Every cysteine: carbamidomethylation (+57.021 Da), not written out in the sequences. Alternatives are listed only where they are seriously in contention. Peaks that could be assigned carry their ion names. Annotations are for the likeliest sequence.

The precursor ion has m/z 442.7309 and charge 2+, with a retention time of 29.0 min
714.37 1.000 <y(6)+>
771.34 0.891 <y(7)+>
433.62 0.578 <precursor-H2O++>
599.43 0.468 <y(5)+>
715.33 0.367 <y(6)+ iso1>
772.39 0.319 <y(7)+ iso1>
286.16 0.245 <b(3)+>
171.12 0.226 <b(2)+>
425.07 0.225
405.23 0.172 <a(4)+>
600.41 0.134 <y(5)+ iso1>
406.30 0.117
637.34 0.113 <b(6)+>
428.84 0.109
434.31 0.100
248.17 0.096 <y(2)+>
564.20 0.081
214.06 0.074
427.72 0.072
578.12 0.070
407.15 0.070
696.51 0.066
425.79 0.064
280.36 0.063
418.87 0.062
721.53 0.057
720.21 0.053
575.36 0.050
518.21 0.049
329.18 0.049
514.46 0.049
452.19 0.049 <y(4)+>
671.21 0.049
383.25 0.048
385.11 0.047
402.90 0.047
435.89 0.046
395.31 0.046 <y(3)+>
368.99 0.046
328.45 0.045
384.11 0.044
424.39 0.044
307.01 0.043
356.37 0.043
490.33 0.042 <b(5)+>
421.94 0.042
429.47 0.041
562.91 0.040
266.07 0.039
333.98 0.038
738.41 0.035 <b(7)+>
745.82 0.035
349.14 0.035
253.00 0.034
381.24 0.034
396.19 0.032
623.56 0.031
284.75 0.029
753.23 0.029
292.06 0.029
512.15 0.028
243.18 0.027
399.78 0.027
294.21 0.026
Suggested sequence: LGDFGFTK (99%)
Modifications: none; Calculated mass: 883.4440 Da; Bond coverage: 7 of 7; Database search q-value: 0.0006

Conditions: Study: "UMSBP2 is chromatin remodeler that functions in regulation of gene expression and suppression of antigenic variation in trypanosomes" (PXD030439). Source organism: Trypanosoma brucei. Conditions of this sample: material: cell lysate; treatment: affinity pull-down with TbUMSBP2 bait; extract: high-salt eluate, SDS-PAGE gel band, tryptic digest. For digestion, trypsin was used. Spectra from LTQ Orbitrap, fragmentation method CID. Fragment masses are of low resolution, good to about 0.5 m/z.